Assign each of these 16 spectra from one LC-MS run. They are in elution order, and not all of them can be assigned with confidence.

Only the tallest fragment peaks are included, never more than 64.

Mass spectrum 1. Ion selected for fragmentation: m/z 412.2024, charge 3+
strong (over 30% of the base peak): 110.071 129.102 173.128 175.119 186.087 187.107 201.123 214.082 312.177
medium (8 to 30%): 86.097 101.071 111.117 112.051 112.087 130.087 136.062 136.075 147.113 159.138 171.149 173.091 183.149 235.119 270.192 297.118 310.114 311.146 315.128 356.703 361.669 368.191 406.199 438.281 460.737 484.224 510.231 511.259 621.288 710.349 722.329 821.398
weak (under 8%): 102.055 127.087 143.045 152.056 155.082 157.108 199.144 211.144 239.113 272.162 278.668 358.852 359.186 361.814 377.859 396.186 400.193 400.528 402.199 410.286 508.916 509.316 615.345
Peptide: [+27.9949]-GGATVVTHGDHR
Match confidence: 85%
Neutral mass: 1233.585 Da
Identified fragments:
110.071	immonium H
112.087	immonium R-NH3
143.045	b2
155.082	int(AT-H2O)
157.108	y1-H2O
171.149	int(VV-CO)
173.091	int(AT)
173.128	int(TV-CO)
175.119	y1
186.087	a3
199.144	int(VV)
201.123	int(TV)
214.082	b3
239.113	int(TH)
272.162	int(ATV)
297.118	b4-H2O
310.114	int(HGD)
311.146	y5^2+
312.177	y2
315.128	b4
361.669	y6^2+
396.186	b5-H2O
402.199	y7-H2O^2+
406.199	precursor-H2O^3+
460.737	y8^2+
484.224	y4
511.259	y9^2+
621.288	y5
722.329	y6
821.398	y7

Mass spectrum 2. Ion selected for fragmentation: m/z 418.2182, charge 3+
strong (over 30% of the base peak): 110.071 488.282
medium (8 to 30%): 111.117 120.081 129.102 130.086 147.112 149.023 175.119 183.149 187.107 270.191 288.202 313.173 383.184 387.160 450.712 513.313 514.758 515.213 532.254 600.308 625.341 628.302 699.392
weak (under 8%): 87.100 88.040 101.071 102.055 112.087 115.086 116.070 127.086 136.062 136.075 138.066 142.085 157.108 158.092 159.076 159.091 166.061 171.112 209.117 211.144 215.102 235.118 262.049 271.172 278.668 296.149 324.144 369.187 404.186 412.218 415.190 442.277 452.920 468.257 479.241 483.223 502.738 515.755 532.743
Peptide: [+27.9949]-SRDQIHAEIR
Match confidence: 85%
Neutral mass: 1251.633 Da
Identified fragments:
88.040	a1
101.071	immonium Q
102.055	immonium E
110.071	immonium H
112.087	immonium R-NH3
157.108	y1-H2O
158.092	y1-NH3
175.119	y1
270.191	y2-H2O
288.202	y2
313.173	y5^2+
383.184	b6^2+
387.160	b3
483.223	b8^2+
488.282	y4
600.308	a5
625.341	y5
628.302	b5

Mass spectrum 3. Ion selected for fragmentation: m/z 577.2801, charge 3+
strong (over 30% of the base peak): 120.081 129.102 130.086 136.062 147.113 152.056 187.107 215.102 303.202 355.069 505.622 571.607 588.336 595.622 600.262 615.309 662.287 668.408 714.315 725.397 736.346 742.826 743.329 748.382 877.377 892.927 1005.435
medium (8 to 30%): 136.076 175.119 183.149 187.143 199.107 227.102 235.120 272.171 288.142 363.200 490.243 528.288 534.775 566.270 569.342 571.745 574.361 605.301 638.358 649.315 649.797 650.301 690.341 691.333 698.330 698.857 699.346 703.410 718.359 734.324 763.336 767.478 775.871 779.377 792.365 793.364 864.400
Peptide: [+27.9949]-RSAFGDTNQHGVEGVK
Match confidence: 55%
Competing matches: RS[+27.9949]AFGDTNQHGVEGVK, 10%
Too few site-determining ions to place the modification firmly.
Neutral mass: 1728.818 Da
Identified fragments, taking the likeliest candidate:
120.081	immonium F
129.102	y1-H2O
130.086	y1-NH3
147.113	y1
303.202	y3
363.200	y7^2+
490.243	b4
534.775	y10^2+
571.607	precursor-NH3^3+
571.745	b10^2+
588.336	y6
600.262	b11^2+
649.797	b12^2+
650.301	b12^2+ isotope
662.287	b6
714.315	b13^2+
725.397	y7
734.324	b14-NH3^2+
742.826	b14^2+
743.329	b14^2+ isotope
763.336	b7
792.365	b15^2+
877.377	b8
1005.435	b9

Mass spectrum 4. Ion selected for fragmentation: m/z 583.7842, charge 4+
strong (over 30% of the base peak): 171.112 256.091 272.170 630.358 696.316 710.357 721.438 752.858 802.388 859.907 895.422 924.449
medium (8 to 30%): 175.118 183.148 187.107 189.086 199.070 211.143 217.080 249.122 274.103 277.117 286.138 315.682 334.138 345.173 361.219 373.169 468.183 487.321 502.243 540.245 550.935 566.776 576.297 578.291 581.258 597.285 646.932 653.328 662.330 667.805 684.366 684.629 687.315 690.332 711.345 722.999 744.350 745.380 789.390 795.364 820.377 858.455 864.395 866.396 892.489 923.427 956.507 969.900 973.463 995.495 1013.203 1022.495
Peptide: GIDTGVADVIGSDHAPHT[+27.9949]REEK
Match confidence: 80%
Neutral mass: 2331.108 Da
Identified fragments:
171.112	b2
189.086	int(DT-CO)
199.070	int(DT-H2O)
217.080	int(DT)
256.091	int(DTG-H2O)
274.103	int(DTG)
286.138	b3
373.169	int(DTGV)
502.243	y13^3+
566.776	y9^2+
597.285	y16^3+
667.805	y11^2+
687.315	y12-H2O^2+
690.332	y5
696.316	y12^2+
744.350	b16-H2O^2+
752.858	y13^2+
802.388	y14^2+
859.907	y15^2+
895.422	y16^2+
924.449	y7
973.463	y18^2+
995.495	y8

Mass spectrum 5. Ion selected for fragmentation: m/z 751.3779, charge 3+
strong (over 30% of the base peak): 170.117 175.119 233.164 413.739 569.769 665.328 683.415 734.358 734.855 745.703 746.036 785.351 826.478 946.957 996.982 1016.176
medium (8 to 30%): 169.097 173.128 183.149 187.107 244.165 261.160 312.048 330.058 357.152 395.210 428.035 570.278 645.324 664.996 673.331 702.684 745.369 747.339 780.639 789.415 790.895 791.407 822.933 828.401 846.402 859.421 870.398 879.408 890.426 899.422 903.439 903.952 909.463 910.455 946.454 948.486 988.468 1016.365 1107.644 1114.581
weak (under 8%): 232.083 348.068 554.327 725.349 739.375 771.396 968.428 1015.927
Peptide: unidentified
Neutral mass: 2251.112 Da

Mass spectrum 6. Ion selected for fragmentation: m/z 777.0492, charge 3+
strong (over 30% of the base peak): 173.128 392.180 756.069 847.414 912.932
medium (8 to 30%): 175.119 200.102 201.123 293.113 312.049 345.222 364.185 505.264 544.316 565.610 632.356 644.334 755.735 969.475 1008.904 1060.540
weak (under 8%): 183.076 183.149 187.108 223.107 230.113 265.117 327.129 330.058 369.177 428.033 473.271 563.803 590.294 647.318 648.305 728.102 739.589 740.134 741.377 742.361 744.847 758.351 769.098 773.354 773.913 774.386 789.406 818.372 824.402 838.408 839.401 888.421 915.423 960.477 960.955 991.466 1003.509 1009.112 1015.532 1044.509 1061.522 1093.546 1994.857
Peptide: [+27.9949]-TYVIMPDNIGHGGSSKPSDGLR
Match confidence: 35%
Neutral mass: 2328.126 Da
Identified fragments:
175.119	y1
265.117	a2
293.113	b2
327.129	int(PDN)
345.222	y3
364.185	a3
392.180	b3
505.264	b4
590.294	y12-H2O^2+
644.334	y6
741.377	y15^2+
838.408	y17-H2O^2+
847.414	y17^2+
912.932	y18^2+
960.477	y19-H2O^2+
960.955	y19-NH3^2+
969.475	y19^2+
1003.509	y10
1060.540	y11

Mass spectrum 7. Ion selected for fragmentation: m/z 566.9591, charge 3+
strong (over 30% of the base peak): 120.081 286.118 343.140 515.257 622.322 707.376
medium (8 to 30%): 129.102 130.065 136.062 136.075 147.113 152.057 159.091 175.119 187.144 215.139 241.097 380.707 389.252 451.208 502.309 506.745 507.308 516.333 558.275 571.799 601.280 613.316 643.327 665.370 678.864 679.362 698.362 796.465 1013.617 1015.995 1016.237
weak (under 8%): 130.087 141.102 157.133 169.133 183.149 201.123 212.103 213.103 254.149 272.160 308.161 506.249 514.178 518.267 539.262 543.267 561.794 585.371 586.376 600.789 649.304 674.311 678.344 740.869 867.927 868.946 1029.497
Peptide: [+27.9949]-WAGLTLPGDEDRRGK
Match confidence: 90%
Neutral mass: 1697.855 Da
Identified fragments:
129.102	y1-H2O
130.087	y1-NH3
147.113	y1
159.091	immonium W
187.144	int(LT-CO)
215.139	int(LT)
254.149	int(GLT-H2O)
272.160	int(GLT)
286.118	b2
343.140	b3
380.707	y6^2+
506.249	y9-H2O^2+
506.745	y9-NH3^2+
514.178	int(PGDED)
515.257	y9^2+
516.333	y4
539.262	b5-H2O
571.799	y10^2+
613.316	y11-H2O^2+
622.322	y11^2+
678.864	y12^2+
679.362	y12^2+ isotope
707.376	y13^2+
1029.497	y9

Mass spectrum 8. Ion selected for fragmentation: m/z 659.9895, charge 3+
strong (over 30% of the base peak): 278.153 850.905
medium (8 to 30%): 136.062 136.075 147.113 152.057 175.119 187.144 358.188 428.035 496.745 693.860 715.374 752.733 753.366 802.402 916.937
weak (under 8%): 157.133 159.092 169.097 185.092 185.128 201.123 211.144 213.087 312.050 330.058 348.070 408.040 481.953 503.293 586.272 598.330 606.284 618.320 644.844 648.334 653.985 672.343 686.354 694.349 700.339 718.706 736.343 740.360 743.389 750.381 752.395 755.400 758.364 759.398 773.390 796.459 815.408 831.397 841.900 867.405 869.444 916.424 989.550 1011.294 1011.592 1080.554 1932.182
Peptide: unidentified
Neutral mass: 1976.947 Da

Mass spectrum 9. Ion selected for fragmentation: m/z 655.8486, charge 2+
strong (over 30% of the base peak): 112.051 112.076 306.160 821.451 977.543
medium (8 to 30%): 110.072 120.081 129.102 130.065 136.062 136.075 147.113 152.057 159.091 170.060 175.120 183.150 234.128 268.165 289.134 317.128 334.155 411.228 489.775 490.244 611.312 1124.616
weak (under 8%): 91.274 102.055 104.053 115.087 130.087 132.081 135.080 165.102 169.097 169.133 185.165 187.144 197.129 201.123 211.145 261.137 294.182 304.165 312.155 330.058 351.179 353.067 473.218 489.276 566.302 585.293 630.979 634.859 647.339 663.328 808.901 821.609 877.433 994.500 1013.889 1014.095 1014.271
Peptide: WFK[+27.9949]PISYSVR
Match confidence: 90%
Neutral mass: 1309.683 Da
Identified fragments:
120.081	immonium F
136.075	immonium Y
159.091	immonium W
175.120	y1
183.150	int(PI-CO)
201.123	int(IS)
211.145	int(PI)
304.165	int(FK[+27.9949])
306.160	y5^2+
334.155	b2
411.228	y7^2+
473.218	b3-NH3
489.276	y8^2+
489.775	y8^2+ isotope
490.244	b3
611.312	y5
647.339	precursor-NH3^2+
821.451	y7
977.543	y8
1124.616	y9

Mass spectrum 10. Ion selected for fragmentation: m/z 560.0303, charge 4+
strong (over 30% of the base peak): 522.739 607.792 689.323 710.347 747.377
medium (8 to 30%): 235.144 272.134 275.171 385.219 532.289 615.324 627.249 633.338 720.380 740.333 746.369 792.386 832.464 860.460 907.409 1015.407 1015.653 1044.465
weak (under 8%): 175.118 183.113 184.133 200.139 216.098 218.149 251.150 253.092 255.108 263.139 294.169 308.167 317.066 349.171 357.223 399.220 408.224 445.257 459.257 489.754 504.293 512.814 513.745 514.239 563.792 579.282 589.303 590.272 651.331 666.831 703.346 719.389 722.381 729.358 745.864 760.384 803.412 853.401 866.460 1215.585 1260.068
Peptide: DRIFTNLYGLHDW[+31.9898]GLEGAK
Match confidence: 85%
Neutral mass: 2236.092 Da
Identified fragments:
200.139	y2-H2O
216.098	int(TN)
218.149	y2
251.150	int(LH)
253.092	int(HD)
255.108	b2-NH3
272.134	b2
275.171	y3
308.167	b5-H2O^2+
357.223	a3
385.219	b3
504.293	a4
522.739	y9^2+
532.289	b4
579.282	y10^2+
607.792	y11^2+
615.324	b5-H2O
633.338	b5
689.323	y12^2+
745.864	y13^2+
746.369	precursor^3+
747.377	b6
792.386	y7
832.464	a7
860.460	b7
907.409	y8
1044.465	y9

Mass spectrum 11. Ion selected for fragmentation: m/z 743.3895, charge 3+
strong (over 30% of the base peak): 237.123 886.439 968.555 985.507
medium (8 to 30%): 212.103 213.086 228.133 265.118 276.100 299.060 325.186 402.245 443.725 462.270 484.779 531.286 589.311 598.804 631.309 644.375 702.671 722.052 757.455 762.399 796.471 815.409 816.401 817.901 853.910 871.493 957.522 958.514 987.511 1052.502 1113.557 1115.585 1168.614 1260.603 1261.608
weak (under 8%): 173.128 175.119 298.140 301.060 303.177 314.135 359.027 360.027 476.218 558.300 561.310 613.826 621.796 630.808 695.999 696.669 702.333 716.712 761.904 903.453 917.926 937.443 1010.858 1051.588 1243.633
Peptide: [+27.9949]-SFGRIPEAVQM[+15.9949]PNLIEVQR
Match confidence: 80%
Neutral mass: 2227.147 Da
Identified fragments:
175.119	y1
212.103	int(PN)
228.133	int(VQ)
276.100	int(QM[+15.9949])
298.140	int(PEA)
303.177	y2
325.186	int(PNL)
402.245	y3
443.725	b8^2+
476.218	b4
484.779	y8^2+
531.286	y4
558.300	y9^2+
561.310	a5
589.311	b5
621.796	b11-H2O^2+
630.808	b11^2+
644.375	y5
722.052	precursor-CH4SO^3+
757.455	y6
815.409	b7
871.493	y7
886.439	b8
968.555	y8
985.507	b9
1051.588	y9-CH4SO
1113.557	b10
1115.585	y9
1243.633	y10
1260.603	b11
1261.608	b11 isotope

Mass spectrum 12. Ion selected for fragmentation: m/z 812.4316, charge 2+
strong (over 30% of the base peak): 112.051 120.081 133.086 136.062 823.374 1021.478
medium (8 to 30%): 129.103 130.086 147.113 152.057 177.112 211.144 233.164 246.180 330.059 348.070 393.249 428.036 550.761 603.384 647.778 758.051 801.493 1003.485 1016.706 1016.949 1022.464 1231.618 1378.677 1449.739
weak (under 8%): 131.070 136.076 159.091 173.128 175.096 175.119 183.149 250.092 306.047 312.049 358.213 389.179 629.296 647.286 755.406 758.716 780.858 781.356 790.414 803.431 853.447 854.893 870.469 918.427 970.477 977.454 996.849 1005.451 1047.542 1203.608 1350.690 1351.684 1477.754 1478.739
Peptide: [+27.9949]-VFNYRDPTPLFVK
Match confidence: 85%
Neutral mass: 1622.849 Da
Identified fragments:
120.081	immonium F
129.103	y1-H2O
130.086	y1-NH3
136.076	immonium Y
147.113	y1
246.180	y2
358.213	int(PLF)
389.179	b3
393.249	y3
550.761	b9-H2O^2+
603.384	y5
801.493	y7
803.431	precursor-H2O^2+
823.374	b6
1021.478	b8
1203.608	a10
1231.618	b10
1350.690	a11
1351.684	a11 isotope
1378.677	b11
1477.754	b12

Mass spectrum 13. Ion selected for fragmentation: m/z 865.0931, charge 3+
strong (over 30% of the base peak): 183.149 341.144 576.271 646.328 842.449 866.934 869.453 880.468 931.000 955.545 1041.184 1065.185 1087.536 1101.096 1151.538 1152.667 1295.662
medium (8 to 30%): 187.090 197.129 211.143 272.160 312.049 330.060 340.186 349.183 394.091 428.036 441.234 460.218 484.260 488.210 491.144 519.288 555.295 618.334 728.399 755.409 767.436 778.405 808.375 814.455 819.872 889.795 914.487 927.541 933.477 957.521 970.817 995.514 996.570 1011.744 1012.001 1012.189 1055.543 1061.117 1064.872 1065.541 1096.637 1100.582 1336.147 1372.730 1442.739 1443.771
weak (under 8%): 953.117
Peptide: none found
Neutral mass: 2592.257 Da

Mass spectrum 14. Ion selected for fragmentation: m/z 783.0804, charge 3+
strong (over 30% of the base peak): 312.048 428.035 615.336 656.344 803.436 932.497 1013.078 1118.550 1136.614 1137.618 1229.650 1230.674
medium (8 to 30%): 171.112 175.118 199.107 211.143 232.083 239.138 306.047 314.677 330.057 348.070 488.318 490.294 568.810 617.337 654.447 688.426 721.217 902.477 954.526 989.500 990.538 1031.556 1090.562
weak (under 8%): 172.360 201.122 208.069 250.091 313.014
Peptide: [+27.9949]-RFQPVFVSEPTVEDTVSILR
Match confidence: 25%
Neutral mass: 2346.219 Da
Identified fragments:
171.112	int(PT-CO)
175.118	y1
199.107	int(PT)
201.122	int(TV)
488.318	y4
615.336	y11^2+
656.344	b5
688.426	y6
902.477	b7
932.497	y8
989.500	b8
1031.556	y9
1090.562	a9
1118.550	b9
1229.650	y11

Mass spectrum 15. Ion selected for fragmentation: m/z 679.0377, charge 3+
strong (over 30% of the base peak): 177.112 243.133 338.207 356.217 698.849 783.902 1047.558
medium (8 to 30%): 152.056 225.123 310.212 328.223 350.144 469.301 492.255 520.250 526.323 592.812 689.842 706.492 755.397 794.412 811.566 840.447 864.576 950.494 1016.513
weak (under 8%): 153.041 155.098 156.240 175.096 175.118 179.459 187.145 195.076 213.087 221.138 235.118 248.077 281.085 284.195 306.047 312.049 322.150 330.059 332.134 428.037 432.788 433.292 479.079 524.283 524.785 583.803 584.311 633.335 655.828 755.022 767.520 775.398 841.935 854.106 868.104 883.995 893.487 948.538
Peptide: [+27.9949]-ITLLGLPDHPGVSSQIFGR
Match confidence: 90%
Neutral mass: 2034.091 Da
Identified fragments:
175.118	y1
213.087	int(PD)
225.123	b2-H2O
235.118	int(HP)
243.133	b2
284.195	int(LLG)
328.223	a3
338.207	b3-H2O
350.144	int(PDH)
356.217	b3
469.301	b4
524.283	y10^2+
524.785	y10^2+ isotope
526.323	b5
583.803	y11-H2O^2+
592.812	y11^2+
689.842	y13-H2O^2+
698.849	y13^2+
755.397	y14^2+
775.398	y15-NH3^2+
783.902	y15^2+
794.412	y7
840.447	y16^2+
893.487	y8
950.494	y9
1047.558	y10

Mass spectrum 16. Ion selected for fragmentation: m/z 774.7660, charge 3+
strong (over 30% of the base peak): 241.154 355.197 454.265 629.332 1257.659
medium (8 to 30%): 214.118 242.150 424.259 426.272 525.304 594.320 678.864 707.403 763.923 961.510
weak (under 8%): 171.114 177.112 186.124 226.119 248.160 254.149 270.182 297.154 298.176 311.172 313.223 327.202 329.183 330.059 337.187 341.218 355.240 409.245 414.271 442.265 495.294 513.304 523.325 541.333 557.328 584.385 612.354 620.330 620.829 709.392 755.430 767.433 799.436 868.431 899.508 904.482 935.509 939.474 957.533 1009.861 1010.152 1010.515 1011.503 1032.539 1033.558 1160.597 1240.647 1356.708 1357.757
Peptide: [+27.9949]-IVNVASLAGLVPGAAGHTLYAATK
Match confidence: 90%
Neutral mass: 2321.276 Da
Identified fragments:
171.114	int(VA)
186.124	int(VN-CO)
214.118	int(VN)
226.119	int(PGA)
241.154	b2
242.150	int(LAG)
248.160	y2
254.149	int(VPG)
270.182	int(GLV)
297.154	int(PGAA)
327.202	a3
329.183	int(SLAG)
337.187	b3-H2O
341.218	int(AGLV)
355.197	b3
426.272	a4
454.265	b4
525.304	b5
594.320	b6-H2O
620.330	y13-H2O^2+
620.829	y13-NH3^2+
629.332	y13^2+
678.864	y14^2+
707.403	b7-H2O
763.923	y16^2+
767.433	y7
799.436	y17^2+
899.508	y19^2+
904.482	y8
961.510	y9
1032.539	y10
1160.597	y12
1240.647	y13-NH3
1257.659	y13
1356.708	y14

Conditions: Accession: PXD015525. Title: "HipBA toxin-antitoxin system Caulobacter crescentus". Taxonomy: Caulobacter vibrioides NA1000. The study examines three hipBA toxin-antitoxin modules in Caulobacter crescentus and their role in antibiotic persistence and phosphorylation of aminoacyl-tRNA synthetases. These runs are an initial phosphoproteome of unstressed wild-type NA1000 in exponential growth, analysed as strong cation exchange fractions enriched for phosphopeptides. Sample details: strain: NA1000; material: cells; genotype: wild type; time: exponential phase; medium: PYE; extract: SCX fraction, IMAC phosphopeptide enrichment. The peptides result from digestion with trypsin. Instrument and fragmentation method: Q Exactive, HCD.